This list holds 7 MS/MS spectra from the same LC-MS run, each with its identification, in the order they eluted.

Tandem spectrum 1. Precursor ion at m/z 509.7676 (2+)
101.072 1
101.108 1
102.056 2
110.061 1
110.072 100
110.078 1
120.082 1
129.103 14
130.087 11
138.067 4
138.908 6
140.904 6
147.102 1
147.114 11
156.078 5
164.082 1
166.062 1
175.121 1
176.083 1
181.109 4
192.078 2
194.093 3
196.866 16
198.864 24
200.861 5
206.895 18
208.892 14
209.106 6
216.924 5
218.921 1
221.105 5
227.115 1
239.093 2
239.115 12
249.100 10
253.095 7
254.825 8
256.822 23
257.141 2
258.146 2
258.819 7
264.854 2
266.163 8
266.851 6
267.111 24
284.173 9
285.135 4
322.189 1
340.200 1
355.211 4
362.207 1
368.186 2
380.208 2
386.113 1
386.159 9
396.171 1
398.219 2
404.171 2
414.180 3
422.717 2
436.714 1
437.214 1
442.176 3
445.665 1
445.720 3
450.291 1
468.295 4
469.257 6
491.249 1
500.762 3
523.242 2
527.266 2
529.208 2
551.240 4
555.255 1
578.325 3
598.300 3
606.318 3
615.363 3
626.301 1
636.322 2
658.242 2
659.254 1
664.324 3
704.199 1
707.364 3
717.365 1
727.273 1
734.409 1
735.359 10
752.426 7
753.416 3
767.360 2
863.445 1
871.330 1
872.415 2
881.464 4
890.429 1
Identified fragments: 101.11 immonium K | 102.06 immonium E | 110.07 immonium H | 120.08 immonium F | 129.10 y1-H2O+ | 130.09 y1-NH3+ | 147.11 y1+ | 181.11 int. AH-CO | 209.11 int. AH | 239.12 a2+ | 249.10 b2-H2O+ | 257.14 int. HF-CO | 266.16 y2-H2O+ | 267.11 b2+ | 284.17 y2+ | 285.14 int. HF | 322.19 int. LAH | 355.21 y3+ | 368.19 b6++ | 386.16 b3-H2O+ | 396.17 int. EHF-H2O | 398.22 int. HFL | 404.17 b3+ | 414.18 int. EHF | 436.71 b7++ | 468.30 y4+ | 469.26 int. HFLA | 500.76 p-H2O++ | 523.24 a4+ | 527.27 int. EHFL | 551.24 b4+ | 615.36 y5+ | 664.32 b5+ | 707.36 a6+ | 735.36 b6+ | 752.43 y6+ | 872.42 b7+ | 881.46 y7+
Hits:
- HEHFLAHK - 0.99
Modifications: none
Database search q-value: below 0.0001
Source protein: Sterol 24-C-methyltransferase (ERG6, O74198)
Location: 110-117
Neutral mass: 1017.521 Da
Looks chimeric with: HDFEESQK/2 at m/z 510.23, with 253.10 b2+ | 362.21 y3+ | 491.25 y4+ | 529.21 b4+ | 767.36 y6+

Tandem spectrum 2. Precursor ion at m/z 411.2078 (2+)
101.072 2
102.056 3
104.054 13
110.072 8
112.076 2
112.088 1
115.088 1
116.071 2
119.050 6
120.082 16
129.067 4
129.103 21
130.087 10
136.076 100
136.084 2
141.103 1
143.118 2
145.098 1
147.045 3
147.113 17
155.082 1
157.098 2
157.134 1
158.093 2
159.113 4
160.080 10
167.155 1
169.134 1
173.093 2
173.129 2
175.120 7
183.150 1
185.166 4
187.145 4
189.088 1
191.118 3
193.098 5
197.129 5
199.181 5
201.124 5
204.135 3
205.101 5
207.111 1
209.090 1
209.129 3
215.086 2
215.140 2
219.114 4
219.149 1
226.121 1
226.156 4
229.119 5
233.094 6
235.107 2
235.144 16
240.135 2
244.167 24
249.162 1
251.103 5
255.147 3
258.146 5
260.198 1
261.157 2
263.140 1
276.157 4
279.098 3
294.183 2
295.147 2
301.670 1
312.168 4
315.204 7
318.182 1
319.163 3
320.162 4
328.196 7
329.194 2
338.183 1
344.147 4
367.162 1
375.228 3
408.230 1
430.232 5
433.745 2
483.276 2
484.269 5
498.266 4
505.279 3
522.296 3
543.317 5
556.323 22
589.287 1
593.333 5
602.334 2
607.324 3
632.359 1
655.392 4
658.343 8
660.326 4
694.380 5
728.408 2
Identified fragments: 129.10 y1-H2O+ | 130.09 y1-NH3+ | 136.08 immonium Y | 147.11 y1+ | 226.16 y2-H2O+ | 244.17 y2+ | 251.10 a2+ | 279.10 b2+ | 315.20 y3+ | 344.15 int. DID | 430.23 y4+ | 543.32 y5+ | 658.34 y6+
Hits:
- YDIDAPK - 0.99
Modifications: none
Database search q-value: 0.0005
Source protein: asparagine synthase (glutamine-hydrolyzing) (ASN1, A0A1D8PIB2)
Location: 108-114
Neutral mass: 820.401 Da

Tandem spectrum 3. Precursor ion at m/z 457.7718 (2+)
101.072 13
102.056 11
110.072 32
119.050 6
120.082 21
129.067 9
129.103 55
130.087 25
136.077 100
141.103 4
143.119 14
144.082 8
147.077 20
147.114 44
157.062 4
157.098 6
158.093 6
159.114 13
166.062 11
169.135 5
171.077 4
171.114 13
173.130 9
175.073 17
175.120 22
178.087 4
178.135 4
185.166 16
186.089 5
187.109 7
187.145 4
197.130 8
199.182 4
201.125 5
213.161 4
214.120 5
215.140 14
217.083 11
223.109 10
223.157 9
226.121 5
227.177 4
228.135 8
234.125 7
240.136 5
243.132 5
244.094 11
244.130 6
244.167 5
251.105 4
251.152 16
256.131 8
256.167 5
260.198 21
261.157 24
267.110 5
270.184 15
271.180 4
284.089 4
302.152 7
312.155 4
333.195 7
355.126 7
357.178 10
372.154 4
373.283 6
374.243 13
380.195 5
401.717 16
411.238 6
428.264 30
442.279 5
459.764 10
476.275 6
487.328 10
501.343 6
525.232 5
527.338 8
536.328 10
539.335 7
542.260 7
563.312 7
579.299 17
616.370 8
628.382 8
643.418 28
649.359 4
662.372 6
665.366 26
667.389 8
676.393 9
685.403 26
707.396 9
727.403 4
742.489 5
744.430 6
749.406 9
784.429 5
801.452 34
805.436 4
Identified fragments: 101.07 immonium Q | 129.10 y1-H2O+ | 130.09 y1-NH3+ | 143.12 a2+ | 147.11 y1+ | 171.11 b2+ | 260.20 y2+ | 271.18 a3+ | 373.28 y3+ | 501.34 y4+ | 525.23 b5-NH3+ | 542.26 b5+ | 616.37 y5+ | 727.40 y6-NH3+ | 744.43 y6+ | 784.43 y7-NH3+ | 801.45 y7+
Hits:
- LGQDQLIK - 0.99
Modifications: none
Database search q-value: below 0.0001
Source protein: Gvp36p (GVP36, Q5A473)
Location: 178-185
Neutral mass: 913.529 Da

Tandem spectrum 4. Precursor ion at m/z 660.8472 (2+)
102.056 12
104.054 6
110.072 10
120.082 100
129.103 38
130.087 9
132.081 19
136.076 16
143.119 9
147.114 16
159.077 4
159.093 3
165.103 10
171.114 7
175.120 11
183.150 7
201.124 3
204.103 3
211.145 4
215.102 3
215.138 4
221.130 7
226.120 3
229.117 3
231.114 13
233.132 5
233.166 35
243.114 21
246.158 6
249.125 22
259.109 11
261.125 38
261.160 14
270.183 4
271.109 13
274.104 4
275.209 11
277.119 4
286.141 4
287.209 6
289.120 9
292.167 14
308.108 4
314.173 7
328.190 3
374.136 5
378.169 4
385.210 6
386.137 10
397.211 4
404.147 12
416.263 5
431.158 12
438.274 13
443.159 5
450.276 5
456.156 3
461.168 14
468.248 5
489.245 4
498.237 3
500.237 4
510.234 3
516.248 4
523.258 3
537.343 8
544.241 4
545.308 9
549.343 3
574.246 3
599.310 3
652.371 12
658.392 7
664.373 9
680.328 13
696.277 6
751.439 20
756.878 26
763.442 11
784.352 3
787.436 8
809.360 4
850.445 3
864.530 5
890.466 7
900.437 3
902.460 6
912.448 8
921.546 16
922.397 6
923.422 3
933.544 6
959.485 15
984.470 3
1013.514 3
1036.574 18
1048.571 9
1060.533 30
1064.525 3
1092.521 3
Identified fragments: 102.06 immonium E | 120.08 immonium F | 175.12 y1+ | 233.17 a2+ | 261.16 b2+ | 274.10 int. TGD | 416.26 y3+ | 500.24 int. EIEQ | 516.25 b5-H2O+ | 545.31 y4+ | 658.39 y5+ | 787.44 y6+ | 902.46 y7+ | 959.49 y8+ | 1060.53 y9+
Hits:
- FLTGDEIEQLR - 0.99
Modifications: none
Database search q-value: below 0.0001
Source protein: Oxidoreductase (CAALFM_C502740WA, Q5AG85)
Location: 447-457
Neutral mass: 1319.680 Da

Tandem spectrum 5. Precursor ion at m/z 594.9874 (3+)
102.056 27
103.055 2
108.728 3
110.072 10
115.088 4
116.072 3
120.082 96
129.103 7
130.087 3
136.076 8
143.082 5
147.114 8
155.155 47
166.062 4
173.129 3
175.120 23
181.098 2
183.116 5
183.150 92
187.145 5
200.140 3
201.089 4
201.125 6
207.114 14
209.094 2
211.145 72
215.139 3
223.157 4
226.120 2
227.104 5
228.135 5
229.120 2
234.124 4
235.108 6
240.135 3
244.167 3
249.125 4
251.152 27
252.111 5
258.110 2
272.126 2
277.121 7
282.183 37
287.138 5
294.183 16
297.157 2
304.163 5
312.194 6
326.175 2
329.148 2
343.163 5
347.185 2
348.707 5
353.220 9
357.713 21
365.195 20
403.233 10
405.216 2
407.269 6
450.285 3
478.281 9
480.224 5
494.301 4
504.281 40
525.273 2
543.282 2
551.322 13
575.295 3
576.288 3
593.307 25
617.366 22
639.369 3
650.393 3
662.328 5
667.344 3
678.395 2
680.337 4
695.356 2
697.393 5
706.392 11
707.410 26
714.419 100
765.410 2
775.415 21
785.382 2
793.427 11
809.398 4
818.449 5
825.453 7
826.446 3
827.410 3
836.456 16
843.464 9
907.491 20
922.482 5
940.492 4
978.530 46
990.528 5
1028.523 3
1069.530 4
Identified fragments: 102.06 immonium E | 110.07 immonium H | 120.08 immonium F | 173.13 int. IS-CO | 175.12 y1+ | 183.12 int. IS-H2O | 183.15 int. PL-CO | 187.15 int. LT-CO | 200.14 int. NI-CO | 201.13 int. IS | 207.11 int. SF-CO | 209.09 int. EP-H2O | 211.15 int. PL | 215.14 int. LT | 223.16 a2+ | 227.10 int. EP | 228.14 int. NI | 229.12 int. ID | 235.11 int. SF | 249.13 int. FE-CO | 251.15 b2+ | 252.11 int. HN | 277.12 int. FE | 287.14 y2-NH3+ | 294.18 int. PLT-H2O | 297.16 b5++ | 304.16 y2+ | 312.19 int. PLT | 343.16 int. NID | 347.19 b3-H2O+ | 348.71 y6-H2O++ | 357.71 y6++ | 365.20 b3+ | 403.23 y3+ | 450.29 a4+ | 478.28 b4+ | 480.22 int. HNID | 504.28 y4+ | 575.30 b5-H2O+ | 593.31 b5+ | 617.37 y5+ | 678.40 a6+ | 697.39 y6-NH3+ | 706.39 b6+ | 714.42 y6+ | 775.42 b7-H2O+ | 793.43 b7+ | 825.45 y7-H2O+ | 843.46 y7+ | 922.48 b8-H2O+ | 940.49 b8+ | 990.53 y8+ | 1069.53 b9+
Hits:
- LHNIDISFEPLTVER - 0.99
Modifications: none
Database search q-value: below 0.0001
Source protein: Medium-chain fatty acid-CoA ligase (FAA21, A0A1D8PJI7)
Location: 667-681
Neutral mass: 1781.940 Da

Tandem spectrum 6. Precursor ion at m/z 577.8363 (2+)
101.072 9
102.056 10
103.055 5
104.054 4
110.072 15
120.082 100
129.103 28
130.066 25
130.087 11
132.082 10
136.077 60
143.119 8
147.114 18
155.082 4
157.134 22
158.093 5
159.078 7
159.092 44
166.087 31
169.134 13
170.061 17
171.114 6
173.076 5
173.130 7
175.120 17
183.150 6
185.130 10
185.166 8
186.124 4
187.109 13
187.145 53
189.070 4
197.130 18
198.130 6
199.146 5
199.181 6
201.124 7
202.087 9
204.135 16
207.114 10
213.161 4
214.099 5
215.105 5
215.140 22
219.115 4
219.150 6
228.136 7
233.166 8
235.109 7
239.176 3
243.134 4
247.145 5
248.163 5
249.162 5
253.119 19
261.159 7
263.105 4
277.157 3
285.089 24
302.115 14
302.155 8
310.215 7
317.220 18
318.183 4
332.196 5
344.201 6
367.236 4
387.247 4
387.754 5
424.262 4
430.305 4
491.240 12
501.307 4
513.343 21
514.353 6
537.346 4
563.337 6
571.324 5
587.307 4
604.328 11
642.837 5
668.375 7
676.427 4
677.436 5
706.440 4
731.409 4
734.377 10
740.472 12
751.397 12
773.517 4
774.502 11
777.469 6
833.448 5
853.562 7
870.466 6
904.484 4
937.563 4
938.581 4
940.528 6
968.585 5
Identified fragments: 129.10 y1-H2O+ | 130.09 y1-NH3+ | 147.11 y1+ | 159.09 immonium W | 186.12 y2-H2O+ | 187.11 y2-NH3+ | 204.14 y2+ | 302.12 b2+ | 317.22 y3+ | 513.34 y5+ | 740.47 y8+ | 853.56 y9+ | 968.59 y10+
Hits:
- WDLGGLPVIGK - 0.99
Modifications: none
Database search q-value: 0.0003
Source protein: STAS domain-containing protein (CAALFM_C604550CA, Q59RH2)
Location: 326-336
Neutral mass: 1153.658 Da

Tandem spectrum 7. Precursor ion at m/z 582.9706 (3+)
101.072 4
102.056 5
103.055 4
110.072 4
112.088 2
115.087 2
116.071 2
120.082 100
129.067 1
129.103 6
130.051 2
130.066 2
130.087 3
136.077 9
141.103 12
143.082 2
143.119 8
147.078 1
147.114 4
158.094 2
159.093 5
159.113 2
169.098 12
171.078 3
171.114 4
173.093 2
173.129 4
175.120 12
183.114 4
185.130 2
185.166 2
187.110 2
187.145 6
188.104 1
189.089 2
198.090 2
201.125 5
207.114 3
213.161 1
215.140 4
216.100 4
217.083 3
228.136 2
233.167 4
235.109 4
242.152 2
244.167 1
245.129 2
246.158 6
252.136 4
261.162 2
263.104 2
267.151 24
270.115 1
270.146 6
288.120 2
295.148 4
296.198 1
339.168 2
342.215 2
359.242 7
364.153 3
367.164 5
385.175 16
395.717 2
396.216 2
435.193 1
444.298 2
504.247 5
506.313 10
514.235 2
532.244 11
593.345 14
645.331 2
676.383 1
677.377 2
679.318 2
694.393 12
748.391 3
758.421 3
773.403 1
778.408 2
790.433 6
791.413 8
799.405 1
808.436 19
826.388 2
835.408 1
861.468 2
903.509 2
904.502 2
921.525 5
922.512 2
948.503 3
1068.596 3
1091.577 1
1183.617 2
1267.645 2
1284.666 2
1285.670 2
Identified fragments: 112.09 immonium R-NH3 | 120.08 immonium F | 141.10 int. PA-CO | 158.09 y1-NH3+ | 169.10 int. PA | 171.08 int. TS-H2O | 173.09 int. AT | 175.12 y1+ | 185.13 int. LA | 188.10 int. NT-CO | 189.09 int. TS | 198.09 int. NT-H2O | 207.11 int. SF-CO | 216.10 int. NT | 217.08 int. TD | 228.14 int. IN | 233.17 int. FI-CO | 235.11 int. SF | 245.13 int. FP | 246.16 y2+ | 252.14 int. PAT-H2O | 261.16 int. FI | 263.10 int. DF | 267.15 a2+ | 270.15 int. PAT | 288.12 int. ATD | 295.15 b2+ | 342.22 y3-NH3+ | 359.24 y3+ | 364.15 int. TDF | 385.18 int. PATD | 395.72 y7-H2O++ | 435.19 int. ATDF | 506.31 y4+ | 532.24 int. PATDF | 593.35 y5+ | 645.33 int. PATDFI | 676.38 y6-H2O+ | 679.32 b6+ | 694.39 y6+ | 790.43 y7-H2O+ | 791.41 y7-NH3+ | 808.44 y7+ | 826.39 b7+ | 903.51 y8-H2O+ | 904.50 y8-NH3+ | 921.53 y8+ | 1068.60 y9+ | 1183.62 y10+ | 1267.65 y11-NH3+ | 1284.67 y11+ | 1285.67 y11+ iso1
Hits:
- FFPATDFINTSFLAR - 0.99
Modifications: none
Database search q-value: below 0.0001
Source protein: Delta(7)-sterol 5(6)-desaturase ERG3 (ERG3, Q59VG6)
Location: 98-112
Neutral mass: 1745.890 Da

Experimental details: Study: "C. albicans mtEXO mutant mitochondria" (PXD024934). The sample is from Candida albicans. Sample conditions: material: isolated mitochondria; extract: FASP trypsin digest. Protein cleavage by trypsin. Setup: LTQ Orbitrap Elite, HCD.